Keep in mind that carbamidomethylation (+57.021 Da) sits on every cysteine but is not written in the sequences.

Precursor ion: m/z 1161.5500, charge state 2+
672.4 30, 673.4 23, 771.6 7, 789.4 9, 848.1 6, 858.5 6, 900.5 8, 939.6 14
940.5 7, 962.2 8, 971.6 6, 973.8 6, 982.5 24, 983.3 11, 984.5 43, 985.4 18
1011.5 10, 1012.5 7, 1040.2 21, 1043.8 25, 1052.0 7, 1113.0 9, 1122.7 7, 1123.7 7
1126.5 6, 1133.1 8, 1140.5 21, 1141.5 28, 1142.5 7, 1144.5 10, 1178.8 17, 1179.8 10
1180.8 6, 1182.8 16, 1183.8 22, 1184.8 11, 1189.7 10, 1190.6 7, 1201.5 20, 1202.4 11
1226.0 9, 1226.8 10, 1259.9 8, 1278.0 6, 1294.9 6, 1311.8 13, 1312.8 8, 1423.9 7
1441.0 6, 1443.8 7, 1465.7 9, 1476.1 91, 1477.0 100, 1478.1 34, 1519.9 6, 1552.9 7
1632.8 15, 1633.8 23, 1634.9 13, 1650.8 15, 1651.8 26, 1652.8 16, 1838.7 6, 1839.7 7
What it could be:
* [Acetyl]-SDDGSIEHQEPNLSVPEVVTK: probable
Modifications: acetylation on the N-terminus
Precursor error: -7.3 ppm
Intensity explained: 20%
Cleavages seen: 6 of 20
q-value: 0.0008
Protein: Peptidase M24 domain-containing protein (CHLRE_13g604650v5, A8JAW4)
Position in protein: 2-22
Protein's organism: Chlamydomonas reinhardtii
Neutral mass: 2321.085 Da
Order not shown by the fragments: S1-Q9, P11-N12, P16-K21
Fragment assignments:
672.4  y6
771.6  y7 +V
858.5  y8 +S
971.6  y9 +L
1182.8  y11 +PN
1311.8  y12 +E
1011.5  b9
1140.5  b10 +E
1650.8  b15
1294.9  y12-NH3
1632.8  b15-H2O
1633.8  b15-NH3
1012.5  b9 13C
1312.8  y12 13C
1634.9  b15-NH3 13C

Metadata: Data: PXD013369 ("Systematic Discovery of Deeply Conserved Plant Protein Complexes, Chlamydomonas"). Species: Chlamydomonas reinhardtii. Co-fractionation mass spectrometry (CF-MS) of Chlamydomonas reinhardtii native protein extracts, used to find conserved plant protein complexes. Whole-organism extract of strain UTEX 90 was separated by size exclusion and by ion exchange chromatography. An attempted nuclear extract of the cell-wall-less strain UTEX 2337 was separated by size exclusion. Each fraction was analysed by LC-MS/MS. Sample details: run type: fraction series; strain: UTEX 2337 (cell wall-less); material: whole cells; extract: nuclear extract (CelLytic PN kit); method: size exclusion fractionation (BioSep-SEC-s4000), Orbitrap Fusion; fraction: 34. The proteins were cleaved with trypsin. Fragments were measured at unit resolution, so match them within 0.5 m/z.